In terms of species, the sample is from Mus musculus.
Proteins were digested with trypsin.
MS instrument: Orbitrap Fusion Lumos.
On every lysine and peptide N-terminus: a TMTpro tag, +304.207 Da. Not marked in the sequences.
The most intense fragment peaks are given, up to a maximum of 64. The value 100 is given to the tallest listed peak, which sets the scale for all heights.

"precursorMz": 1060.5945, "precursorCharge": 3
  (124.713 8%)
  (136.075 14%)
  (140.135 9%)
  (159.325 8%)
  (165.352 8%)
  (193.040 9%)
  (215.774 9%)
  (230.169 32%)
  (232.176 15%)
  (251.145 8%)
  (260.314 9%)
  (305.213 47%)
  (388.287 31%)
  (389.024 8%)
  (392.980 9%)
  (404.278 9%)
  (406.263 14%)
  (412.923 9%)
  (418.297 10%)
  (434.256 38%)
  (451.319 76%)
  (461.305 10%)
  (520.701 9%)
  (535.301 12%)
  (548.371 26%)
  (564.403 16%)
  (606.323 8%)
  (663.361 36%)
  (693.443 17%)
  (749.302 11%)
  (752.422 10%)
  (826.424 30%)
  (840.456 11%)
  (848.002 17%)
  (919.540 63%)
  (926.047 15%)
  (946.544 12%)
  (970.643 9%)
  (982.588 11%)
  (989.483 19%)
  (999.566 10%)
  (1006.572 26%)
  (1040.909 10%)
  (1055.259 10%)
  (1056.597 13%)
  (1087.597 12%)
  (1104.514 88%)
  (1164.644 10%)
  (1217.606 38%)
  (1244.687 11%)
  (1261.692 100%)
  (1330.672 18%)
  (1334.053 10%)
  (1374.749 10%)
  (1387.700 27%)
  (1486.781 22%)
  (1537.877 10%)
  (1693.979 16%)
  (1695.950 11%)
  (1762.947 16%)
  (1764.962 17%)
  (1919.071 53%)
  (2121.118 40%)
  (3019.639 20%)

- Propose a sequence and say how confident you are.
  ETQYYDILGVKPSASPEEIK
Confidence: 99%

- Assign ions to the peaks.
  {"136.075": "immonium Y", "305.213": "intact tag", "406.263": "a1", "434.256": "b1", "451.319": "y1", "535.301": "b2", "564.403": "y2", "663.361": "b3", "693.443": "y3", "826.424": "b4", "919.540": "y5", "989.483": "b5", "999.566": "b12-H2O 2+", "1006.572": "y6", "1087.597": "b14 2+", "1104.514": "b6", "1164.644": "y8", "1217.606": "b7", "1261.692": "y9", "1330.672": "b8", "1387.700": "b9", "1486.781": "b10", "1693.979": "y10", "1919.071": "b11"}

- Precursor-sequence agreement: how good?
  The expected m/z is 1060.5934, making the error +1.0 ppm.

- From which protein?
  DnaJ homolog subfamily A member 4 (Dnaja4, Q9JMC3), residues 4 to 23.